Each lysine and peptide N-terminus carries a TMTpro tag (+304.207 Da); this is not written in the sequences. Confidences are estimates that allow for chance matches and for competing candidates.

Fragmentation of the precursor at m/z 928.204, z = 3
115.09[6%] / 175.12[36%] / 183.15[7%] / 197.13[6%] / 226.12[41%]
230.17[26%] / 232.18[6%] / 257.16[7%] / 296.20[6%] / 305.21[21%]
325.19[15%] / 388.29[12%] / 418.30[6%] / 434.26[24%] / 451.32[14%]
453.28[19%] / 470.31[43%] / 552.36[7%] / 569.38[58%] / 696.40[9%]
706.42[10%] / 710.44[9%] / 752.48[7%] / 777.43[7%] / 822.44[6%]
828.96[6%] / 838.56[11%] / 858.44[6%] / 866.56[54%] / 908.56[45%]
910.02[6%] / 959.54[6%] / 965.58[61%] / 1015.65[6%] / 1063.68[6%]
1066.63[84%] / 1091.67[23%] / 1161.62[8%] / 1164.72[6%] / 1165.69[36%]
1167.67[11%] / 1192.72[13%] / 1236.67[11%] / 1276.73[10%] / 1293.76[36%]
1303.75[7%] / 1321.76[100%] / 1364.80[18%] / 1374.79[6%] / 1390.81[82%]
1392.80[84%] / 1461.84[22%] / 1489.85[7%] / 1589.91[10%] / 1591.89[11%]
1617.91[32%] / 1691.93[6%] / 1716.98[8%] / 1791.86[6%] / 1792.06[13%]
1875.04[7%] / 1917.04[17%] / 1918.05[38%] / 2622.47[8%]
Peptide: EKPQTEAPQVTGPIEVPVVR
ID confidence: high, 99%
Elemental formula: C112[13C]14H210N28[15N]4O37
Calculated mass: 2781.5886 Da
Share of listed intensity explained: 83%
Taxon: Mus musculus
Peptide ends: one end was not made by the enzyme
Stretches of unproven order: P3-Q4, P13-E15, P17-V19
Fragment matches:
175.12  y1
470.31  y4
569.38  y5
908.56  y8
965.58  y9
1066.63  y10
1165.69  y11
1293.76  y12
1390.81  y13
1461.84  y14
1691.93  y16
1917.04  y18
434.26  b1
866.56  b2
1091.67  b4
1192.72  b5
1321.76  b6
1392.80  b7
1489.85  b8
1617.91  b9
1716.98  b10
1875.04  b12
257.16  y2-NH3
453.28  y4-NH3
1276.73  y12-NH3
1303.75  b6-H2O
1374.79  b7-H2O
838.56  a2
1063.68  a4
1164.72  a5
1364.80  a7
1589.91  a9
197.13  int VP
226.12  int PQ
296.20  int VPV
325.19  int PQV
305.21  intact tag
1918.05  y18 isotope

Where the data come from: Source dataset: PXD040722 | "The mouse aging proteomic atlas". The sample analysed here came from Mus musculus. Experimental condition: strain: C57BL/6J; genotype: wild type; mixed in run: ages 6, 15, 24 and 30 months. Digest: trypsin. Instrument = Orbitrap Fusion Lumos.